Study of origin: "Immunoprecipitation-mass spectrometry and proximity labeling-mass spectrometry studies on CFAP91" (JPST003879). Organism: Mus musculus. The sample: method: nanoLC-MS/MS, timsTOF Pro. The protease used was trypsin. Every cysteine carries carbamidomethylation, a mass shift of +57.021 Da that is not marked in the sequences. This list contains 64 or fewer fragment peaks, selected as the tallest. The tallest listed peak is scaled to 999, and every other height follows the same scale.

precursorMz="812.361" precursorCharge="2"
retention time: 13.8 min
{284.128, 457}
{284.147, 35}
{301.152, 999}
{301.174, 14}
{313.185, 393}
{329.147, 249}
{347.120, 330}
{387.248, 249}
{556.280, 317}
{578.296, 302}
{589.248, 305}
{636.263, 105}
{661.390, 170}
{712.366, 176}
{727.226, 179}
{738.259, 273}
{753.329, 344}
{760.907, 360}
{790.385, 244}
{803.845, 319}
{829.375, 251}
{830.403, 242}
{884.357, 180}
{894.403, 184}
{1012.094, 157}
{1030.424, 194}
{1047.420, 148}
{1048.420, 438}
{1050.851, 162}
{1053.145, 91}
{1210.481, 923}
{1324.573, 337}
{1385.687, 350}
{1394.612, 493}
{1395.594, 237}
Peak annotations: 884.357 -> y6, 1047.420 -> y7, 1210.481 -> y8, 1394.612 -> y10, 301.152 -> b3, 803.845 -> precursor-NH3++, 313.185 -> internal QAI
First choice: TQAIYYCWFEDK, fairly confident
Mods: only the fixed ones; Intensity explained: 34%; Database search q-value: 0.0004; Source protein: Cilia- and flagella-associated protein 251 (Cfap251, E9Q743); Protein's organism: Mus musculus; Precursor neutral mass: 1622.707 Da; Order not fixed by the main ion series: T1-Q2, C7-K12